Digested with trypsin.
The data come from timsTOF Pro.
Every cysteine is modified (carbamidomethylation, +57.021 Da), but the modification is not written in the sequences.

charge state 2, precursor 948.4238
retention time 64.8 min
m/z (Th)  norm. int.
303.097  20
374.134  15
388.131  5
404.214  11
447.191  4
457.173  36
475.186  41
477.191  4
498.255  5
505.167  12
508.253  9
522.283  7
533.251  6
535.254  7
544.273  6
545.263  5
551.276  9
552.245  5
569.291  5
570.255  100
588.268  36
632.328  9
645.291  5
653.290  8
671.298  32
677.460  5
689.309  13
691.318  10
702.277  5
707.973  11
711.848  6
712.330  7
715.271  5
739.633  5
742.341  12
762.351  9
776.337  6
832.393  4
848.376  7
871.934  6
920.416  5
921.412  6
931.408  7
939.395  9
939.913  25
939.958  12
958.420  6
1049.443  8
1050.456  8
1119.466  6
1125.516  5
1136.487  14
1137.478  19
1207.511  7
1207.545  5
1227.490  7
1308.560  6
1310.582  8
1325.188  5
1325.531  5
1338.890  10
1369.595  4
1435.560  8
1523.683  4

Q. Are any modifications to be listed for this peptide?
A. Yes, the peptide bears acetylation on the N-terminus.

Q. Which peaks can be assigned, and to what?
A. 404.214 -> y3 +EQK, 533.251 -> y4 +E, 920.416 -> y7 +CQV, 1049.443 -> y8 +E, 1136.487 -> y9 +S, 1207.511 -> y10 +A, 1308.560 -> y11 +T, 303.097 -> b2 +(ac)-ME, 374.134 -> b3 +A, 475.186 -> b4 +T, 588.268 -> b5 +L, 689.309 -> b6 +T, 457.173 -> b4-H2O, 570.255 -> b5-H2O, 671.298 -> b6-H2O, 742.341 -> b7-H2O, 958.420 -> b9-H2O, 939.395 -> precursor-H2O^2, 505.167 -> internal SECQ, 921.412 -> y7 13C, 1050.456 -> y8 13C

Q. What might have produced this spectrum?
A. (ac)-MEATLTASECQVEEQK - secure, 99%

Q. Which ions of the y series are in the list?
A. y3, y4, y7, y8, y9, y10 and y11.

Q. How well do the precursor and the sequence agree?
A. The calculated m/z equals 948.4217; accordingly, the error equals +2.2 ppm.

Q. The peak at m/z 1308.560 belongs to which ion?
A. The peak at m/z 1308.560 is y11: the last 11 residues (TASECQVEEQK), charge 1+.